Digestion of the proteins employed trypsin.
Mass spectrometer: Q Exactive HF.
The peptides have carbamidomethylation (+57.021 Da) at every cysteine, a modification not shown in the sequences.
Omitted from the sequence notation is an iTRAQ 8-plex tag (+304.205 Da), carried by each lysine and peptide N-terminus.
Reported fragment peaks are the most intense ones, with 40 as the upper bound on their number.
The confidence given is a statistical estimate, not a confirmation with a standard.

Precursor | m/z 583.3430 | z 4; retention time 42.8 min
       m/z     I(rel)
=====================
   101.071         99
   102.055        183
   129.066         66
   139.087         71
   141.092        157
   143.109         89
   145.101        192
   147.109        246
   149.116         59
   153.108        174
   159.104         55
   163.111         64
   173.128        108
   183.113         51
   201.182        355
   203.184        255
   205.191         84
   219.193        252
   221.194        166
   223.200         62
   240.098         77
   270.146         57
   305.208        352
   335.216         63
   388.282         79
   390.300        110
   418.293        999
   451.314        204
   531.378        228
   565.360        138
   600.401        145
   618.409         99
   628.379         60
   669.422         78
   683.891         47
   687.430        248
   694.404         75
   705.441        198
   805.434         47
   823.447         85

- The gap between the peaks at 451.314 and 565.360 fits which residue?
  Peak-to-peak difference 114.046; matches asparagine (N), residue mass 114.043.

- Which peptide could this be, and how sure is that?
  1) IISSIEQKEENK (0.99)

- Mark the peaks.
  451.314 = y1; 565.360 = y2; 694.404 = y3; 823.447 = y4; 628.379 = y5^2+; 418.293 = b1; 531.378 = b2; 618.409 = b3; 705.441 = b4; 805.434 = y4-H2O; 683.891 = y6-NH3^2+; 600.401 = b3-H2O; 687.430 = b4-H2O; 390.300 = a1; 101.071 = imm Q; 102.055 = imm E

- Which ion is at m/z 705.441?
  The signal at m/z 705.441 corresponds to b4, namely the first 4 residues (IISS), charge 1+.

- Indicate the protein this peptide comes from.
  14-3-3 protein epsilon (YWHAE, A0A452FS72), residues 50 to 61 (other genes whose proteins hold it: 1).